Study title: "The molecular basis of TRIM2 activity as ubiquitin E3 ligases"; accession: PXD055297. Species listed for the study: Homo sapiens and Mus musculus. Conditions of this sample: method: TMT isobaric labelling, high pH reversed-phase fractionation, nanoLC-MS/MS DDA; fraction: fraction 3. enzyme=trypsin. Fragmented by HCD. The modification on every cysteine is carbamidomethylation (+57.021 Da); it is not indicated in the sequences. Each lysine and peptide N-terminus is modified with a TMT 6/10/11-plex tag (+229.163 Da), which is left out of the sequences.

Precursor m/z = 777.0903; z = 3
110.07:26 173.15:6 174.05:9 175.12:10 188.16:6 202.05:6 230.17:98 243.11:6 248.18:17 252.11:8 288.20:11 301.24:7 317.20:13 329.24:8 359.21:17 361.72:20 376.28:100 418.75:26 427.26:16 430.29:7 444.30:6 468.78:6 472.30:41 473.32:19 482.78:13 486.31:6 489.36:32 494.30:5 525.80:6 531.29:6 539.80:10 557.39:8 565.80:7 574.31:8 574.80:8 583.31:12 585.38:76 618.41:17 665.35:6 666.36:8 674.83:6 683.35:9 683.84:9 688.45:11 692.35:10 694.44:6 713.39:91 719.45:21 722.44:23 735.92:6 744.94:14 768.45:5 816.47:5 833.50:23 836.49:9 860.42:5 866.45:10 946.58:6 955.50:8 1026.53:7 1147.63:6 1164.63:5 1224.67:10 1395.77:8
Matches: {"ELLHNQNSW(diox)LNTELK": "90%"}
Elemental formula: C97[13C]8H167N25[15N]2O32
Calculated monoisotopic mass: 2328.2480 Da
Bond coverage: 14 of 14
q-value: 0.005
From protein: Nucleoprotein TPR (Tpr, F6ZDS4)
Location: 262-276
Protein's organism: Mus musculus
Residues the ladder does not order: none
Marked peaks:
| m/z | ion |
|---|---|
| 376.28 | y1 |
| 489.36 | y2 |
| 618.41 | y3 |
| 719.45 | y4 |
| 833.50 | y5 |
| 946.58 | y6 |
| 359.21 | b1 |
| 472.30 | b2 |
| 585.38 | b3 |
| 722.44 | b4 |
| 361.72 | b4++ |
| 836.49 | b5 |
| 418.75 | b5++ |
| 482.78 | b6++ |
| 539.80 | b7++ |
| 583.31 | b8++ |
| 692.35 | b9++ |
| 816.47 | y5-NH3 |
| 531.29 | b7-NH3++ |
| 574.31 | b8-H2O++ |
| 574.80 | b8-NH3++ |
| 683.35 | b9-H2O++ |
| 683.84 | b9-NH3++ |
| 444.30 | a2 |
| 557.39 | a3 |
| 694.44 | a4 |
| 243.11 | int. NQ |
| 110.07 | H immonium |
| 230.17 | cleaved tag |